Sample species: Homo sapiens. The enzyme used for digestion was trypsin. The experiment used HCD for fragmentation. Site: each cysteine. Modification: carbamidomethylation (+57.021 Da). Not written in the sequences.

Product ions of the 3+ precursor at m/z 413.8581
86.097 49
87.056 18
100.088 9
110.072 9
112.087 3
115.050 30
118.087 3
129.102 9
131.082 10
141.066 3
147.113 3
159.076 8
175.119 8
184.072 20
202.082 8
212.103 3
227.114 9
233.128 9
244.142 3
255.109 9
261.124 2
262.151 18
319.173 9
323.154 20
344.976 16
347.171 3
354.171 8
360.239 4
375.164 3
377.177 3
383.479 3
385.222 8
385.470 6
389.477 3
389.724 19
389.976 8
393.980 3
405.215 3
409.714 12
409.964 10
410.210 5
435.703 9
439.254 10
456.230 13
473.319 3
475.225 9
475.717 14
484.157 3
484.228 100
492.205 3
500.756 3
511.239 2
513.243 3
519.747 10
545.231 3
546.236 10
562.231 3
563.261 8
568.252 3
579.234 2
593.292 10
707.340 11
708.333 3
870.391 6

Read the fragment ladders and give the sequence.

From precursor m/z 413.8581 and charge 3+, the neutral mass comes to 1238.552 Da.

y series | from C-terminus | start H2O + H+ (19.018):
y1 175.119: +156.101 = R
y2 262.151: +87.032 = S
y3 319.173: +57.022 = G
y4 456.230: +137.057 = H
y5 593.292: +137.062 = H
y6 707.340: +114.048 = N
y7 870.391: +163.051 = Y
Final y -> MH+: 369.17 = a gap (residues unknown)

b series, read from the N-terminus, starting from a proton (1.007):
b 115.050: +114.043 = tentatively N, or G + G
b 202.082: +87.032 = S

From b 202.082, y 870.391 and the neutral mass: 168.09 = possibly A + P (order not shown)

Result: [114.043 Da]S[168.09 Da]YNHHGSR, incomplete where a mass is shown.

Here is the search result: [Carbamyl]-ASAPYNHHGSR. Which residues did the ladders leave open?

114.043 Da is [Carbamyl]-A, whose residues add up to 114.043.
168.09 Da is AP, whose residues add up to 168.090.
The peptide's calculated mass is 1238.554 Da.

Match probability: 0.99
Peak assignments:
ion	m/z
a1	87.056
imm H	110.072
imm R-NH3	112.087
b1	115.050
internal SA-CO	131.082
internal SA-H2O	141.066
internal SA	159.076
y1	175.119
b2-H2O	184.072
b2	202.082
internal PY-CO	233.128
y2-H2O	244.142
b3-H2O	255.109
internal PY	261.124
y2	262.151
y3	319.173
y8+++	323.154
y6++	354.171
internal PYN	375.164
y7++	435.703
y4	456.230
y8-H2O++	475.225
y8-NH3++	475.717
y8++	484.228
y9-NH3++	511.239
y9++	519.747
y10++	563.261
y5	593.292
y6	707.340
y7	870.391